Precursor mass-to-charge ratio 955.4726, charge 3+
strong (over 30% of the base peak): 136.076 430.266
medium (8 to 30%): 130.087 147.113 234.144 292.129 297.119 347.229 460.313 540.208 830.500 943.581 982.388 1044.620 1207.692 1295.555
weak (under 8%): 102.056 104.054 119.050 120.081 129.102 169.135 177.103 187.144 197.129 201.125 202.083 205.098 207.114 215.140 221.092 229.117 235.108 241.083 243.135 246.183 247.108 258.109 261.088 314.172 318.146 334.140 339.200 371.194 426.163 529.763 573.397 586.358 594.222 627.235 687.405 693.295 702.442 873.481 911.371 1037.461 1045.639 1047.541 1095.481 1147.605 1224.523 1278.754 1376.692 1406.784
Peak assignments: 147.11 [y1 +K]; 246.18 [y2 +V]; 347.23 [y3 +T]; 460.31 [y4 +L]; 573.40 [y5 +I]; 702.44 [y6 +E]; 830.50 [y7 +Q]; 943.58 [y8 +L]; 1044.62 [y9 +T]; 1207.69 [y10 +Y]; 1406.78 [y13 +GAA]; 205.10 [b2 +FG]; 334.14 [b3 +E]; 594.22 [b5 +ME]; 693.30 [b6 +V]; 911.37 [b7 +W(diox)]; 982.39 [b8 +A]; 1095.48 [b9 +L]; 1224.52 [b10 +E]; 1295.56 [b11 +A]; 129.10 [y1-H2O]; 130.09 [y1-NH3]; 177.10 [a2]; 187.14 [int(TL-CO)]; 197.13 [int(TL-H2O)]; 201.13 [int(TV)]; 207.11 [int(AY-CO)]; 215.14 [int(TL)]; 221.09 [int(YG)]; 229.12 [int(EV)]; 235.11 [int(AY)]; 243.14 [int(LE)]; 258.11 [int(QE)]; 261.09 [int(EM)]; 292.13 [int(AYG)]; 314.17 [int(ALE)]; 318.15 [int(VW(diox))]; 371.19 [int(LQE)]; 102.06 [imm E]; 104.05 [imm M]; 120.08 [imm F]; 136.08 [imm Y]
Putative peptide: FGEMEVW(diox)ALEAYGAAYTLQEILTVK (prob. 0.90)
Chemical formula: C132H198N28O41S
Precursor error: -1.1 ppm
Intensity explained: 66%
Backbone bonds with an ion: 20 of 24
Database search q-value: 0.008

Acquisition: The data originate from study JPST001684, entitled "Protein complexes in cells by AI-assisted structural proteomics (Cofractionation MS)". The sample was sourced from Bacillus subtilis subsp. subtilis str. 168. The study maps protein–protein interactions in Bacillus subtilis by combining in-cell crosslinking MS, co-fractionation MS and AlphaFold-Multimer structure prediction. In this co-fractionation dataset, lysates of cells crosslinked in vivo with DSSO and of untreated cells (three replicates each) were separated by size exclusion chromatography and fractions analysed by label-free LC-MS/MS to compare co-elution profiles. Sample conditions: strain: 168. Cleavage enzyme: trypsin. Analysis was carried out on Q Exactive.